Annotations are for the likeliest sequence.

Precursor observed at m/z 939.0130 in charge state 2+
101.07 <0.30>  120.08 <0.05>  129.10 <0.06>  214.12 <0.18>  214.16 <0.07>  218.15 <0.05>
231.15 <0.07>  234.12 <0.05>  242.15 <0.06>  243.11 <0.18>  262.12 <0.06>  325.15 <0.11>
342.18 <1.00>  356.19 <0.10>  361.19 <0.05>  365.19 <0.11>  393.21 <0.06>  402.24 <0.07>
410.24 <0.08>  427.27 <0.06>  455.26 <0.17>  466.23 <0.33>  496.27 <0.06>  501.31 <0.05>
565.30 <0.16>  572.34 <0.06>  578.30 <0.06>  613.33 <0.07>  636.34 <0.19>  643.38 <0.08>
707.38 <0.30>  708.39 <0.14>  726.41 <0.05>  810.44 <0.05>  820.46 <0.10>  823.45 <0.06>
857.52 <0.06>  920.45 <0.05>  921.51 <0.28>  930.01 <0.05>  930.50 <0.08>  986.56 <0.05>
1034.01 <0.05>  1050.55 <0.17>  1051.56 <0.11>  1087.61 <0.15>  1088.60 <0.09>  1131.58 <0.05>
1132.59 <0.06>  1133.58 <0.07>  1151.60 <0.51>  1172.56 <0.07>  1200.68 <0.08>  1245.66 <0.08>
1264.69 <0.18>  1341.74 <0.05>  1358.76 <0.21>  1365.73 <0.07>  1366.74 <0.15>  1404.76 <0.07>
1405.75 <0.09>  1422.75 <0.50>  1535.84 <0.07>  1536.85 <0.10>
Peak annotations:
* 101.07 = immonium Q
* 129.10 = y1-H2O
* 214.12 = b2
* 214.16 = int(QI-CO)
* 218.15 = y2
* 242.15 = int(QI)
* 243.11 = int(NQ)
* 325.15 = b3-NH3
* 342.18 = b3
* 356.19 = int(NQI)
* 365.19 = y3
* 402.24 = y4-CH4SO
* 427.27 = a4
* 455.26 = b4
* 466.23 = y4
* 565.30 = y5
* 572.34 = y6-CH4SO
* 613.33 = b6
* 636.34 = y6
* 643.38 = y7-CH4SO
* 707.38 = y7
* 726.41 = b7
* 810.44 = b8-NH3
* 820.46 = y8
* 823.45 = y16-H2O++
* 921.51 = y9
* 930.01 = prec-H2O++
* 930.50 = prec-H2O++ iso1
* 986.56 = y10-CH4SO
* 1050.55 = y10
* 1087.61 = y11-CH4SO
* 1151.60 = y11
* 1200.68 = y12-CH4SO
* 1264.69 = y12
* 1358.76 = y14-CH4SO
* 1365.73 = y13
* 1422.75 = y14
* 1535.84 = y15
* 1536.85 = y15 iso1
Suggested sequence: VNQIGTLTETIAAVTM[Oxidation]AK
Match confidence: 99%
Lower-ranked matches: none
Mods: oxidation on M16 | Calculated mass: 1875.9976 Da | Precursor mass error: +7.4 ppm | Intensity explained: 79% | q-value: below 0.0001 | From protein: Enolase (eno, F0RF21) | Organism: Cellulophaga lytica | Measured neutral mass: 1876.011 Da

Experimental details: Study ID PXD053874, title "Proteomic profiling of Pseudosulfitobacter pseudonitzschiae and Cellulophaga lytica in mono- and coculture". Organisms in this study: Cellulophaga lytica and Pseudosulfitobacter pseudonitzschiae. Conditions of this sample: material: cells from agar colonies; medium: RMAR agar (1.2% agar). Digestion: trypsin. Mass spectrometer: Orbitrap Exploris 480. Fragmentation method: HCD.